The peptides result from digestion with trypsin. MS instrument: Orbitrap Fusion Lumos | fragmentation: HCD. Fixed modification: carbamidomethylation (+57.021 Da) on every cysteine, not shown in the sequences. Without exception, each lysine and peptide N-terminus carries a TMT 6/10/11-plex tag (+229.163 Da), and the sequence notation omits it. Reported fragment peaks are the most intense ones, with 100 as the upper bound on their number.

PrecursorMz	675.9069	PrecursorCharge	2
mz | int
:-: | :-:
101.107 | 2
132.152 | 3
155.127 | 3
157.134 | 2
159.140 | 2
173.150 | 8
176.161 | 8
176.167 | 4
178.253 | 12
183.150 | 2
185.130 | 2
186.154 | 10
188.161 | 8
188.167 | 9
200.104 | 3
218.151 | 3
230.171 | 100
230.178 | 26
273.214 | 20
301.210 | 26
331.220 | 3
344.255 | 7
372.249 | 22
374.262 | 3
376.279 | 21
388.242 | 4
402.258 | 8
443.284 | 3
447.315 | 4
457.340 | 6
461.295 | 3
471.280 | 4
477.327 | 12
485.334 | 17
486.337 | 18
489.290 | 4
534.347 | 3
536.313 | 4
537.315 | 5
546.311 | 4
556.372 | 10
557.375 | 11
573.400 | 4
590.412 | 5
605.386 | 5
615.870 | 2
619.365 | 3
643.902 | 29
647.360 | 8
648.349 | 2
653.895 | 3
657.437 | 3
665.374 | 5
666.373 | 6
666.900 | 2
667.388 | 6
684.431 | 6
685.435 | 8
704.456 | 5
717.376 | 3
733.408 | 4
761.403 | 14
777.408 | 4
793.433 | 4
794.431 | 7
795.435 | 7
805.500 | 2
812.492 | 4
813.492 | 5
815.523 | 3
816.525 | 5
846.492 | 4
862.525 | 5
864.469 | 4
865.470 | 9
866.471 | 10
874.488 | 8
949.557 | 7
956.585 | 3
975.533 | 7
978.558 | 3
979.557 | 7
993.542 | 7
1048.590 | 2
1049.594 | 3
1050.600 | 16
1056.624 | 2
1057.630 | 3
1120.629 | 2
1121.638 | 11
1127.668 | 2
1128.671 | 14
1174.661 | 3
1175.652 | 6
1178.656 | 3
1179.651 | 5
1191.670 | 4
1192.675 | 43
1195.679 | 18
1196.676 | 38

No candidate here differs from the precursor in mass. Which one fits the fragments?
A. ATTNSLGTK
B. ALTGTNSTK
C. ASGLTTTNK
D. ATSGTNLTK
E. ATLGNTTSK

The answer is D. Count the b and y ions that match: 9 for A, 6 for B, 5 for C, 16 for D and 6 for E.

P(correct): 0.99
Marked peaks: whole tag at 230.171, a1 at 273.214, b1 at 301.210, a2 at 374.262, y1 at 376.279, b2 at 402.258, a3 at 461.295, b3-H2O at 471.280, y2 at 477.327, b3 at 489.290, b4 at 546.311, y3 at 590.412, a5 at 619.365, b5 at 647.360, prec-H2O²⁺ at 666.900, prec-NH3²⁺ at 667.388, y4 at 704.456, a6 at 733.408, b6 at 761.403, y5 at 805.500, a7 at 846.492, y6 at 862.525, b7 at 874.488, y7 at 949.557, b8 at 975.533, y8 at 1050.600
Likely co-fragmented peptide: AALAQQCK, 2+, precursor 674.40. Ions: b2 at 372.249, b3 at 485.334, y2 at 536.313, b4 at 556.372, b5 at 684.431, b6 at 812.492